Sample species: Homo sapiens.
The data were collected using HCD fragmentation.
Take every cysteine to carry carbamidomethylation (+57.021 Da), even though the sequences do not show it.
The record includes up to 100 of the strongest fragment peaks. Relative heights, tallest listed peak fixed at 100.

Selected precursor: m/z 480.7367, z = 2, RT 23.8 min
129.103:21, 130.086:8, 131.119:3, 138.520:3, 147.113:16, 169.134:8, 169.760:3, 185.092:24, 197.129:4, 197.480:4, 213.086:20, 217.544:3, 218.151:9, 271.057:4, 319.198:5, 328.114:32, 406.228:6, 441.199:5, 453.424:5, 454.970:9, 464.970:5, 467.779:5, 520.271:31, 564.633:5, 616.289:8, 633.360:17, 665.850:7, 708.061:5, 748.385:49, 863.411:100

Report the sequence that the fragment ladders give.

The precursor sits at m/z 480.7367 with charge 2+, so the neutral mass is 959.459 Da.

y series (read from the C-terminus; start 19.018, water plus a proton):
y1 147.113: +128.095 = K
y2 218.151: +71.038 = A
y3 319.198: +101.047 = T
y4 406.228: +87.030 = S
y5 520.271: +114.043 = N
y6 633.360: +113.089 = L/I
y7 748.385: +115.025 = D
y8 863.411: +115.026 = D
Interval from the last y ion to the full peptide (MH+): 97.06 = P

b-ion ladder, read starting at the N-terminus, from a single proton (1.007):
b2 213.086: +212.079 = perhaps D + P (order unknown)
b3 328.114: +115.028 = D
b4 441.199: +113.085 = L/I

Calculated mass 959.456 Da; matched peptide PDDINSTAK. Note that the steps do not separate L from I.

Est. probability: 0.99
Assignments:
- 147.113: y1 +K
- 218.151: y2 +A
- 319.198: y3 +T
- 406.228: y4 +S
- 520.271: y5 +N
- 633.360: y6 +I
- 748.385: y7 +D
- 863.411: y8 +D
- 213.086: b2 +PD
- 328.114: b3 +D
- 441.199: b4 +I
- 129.103: y1-H2O
- 130.086: y1-NH3
- 185.092: a2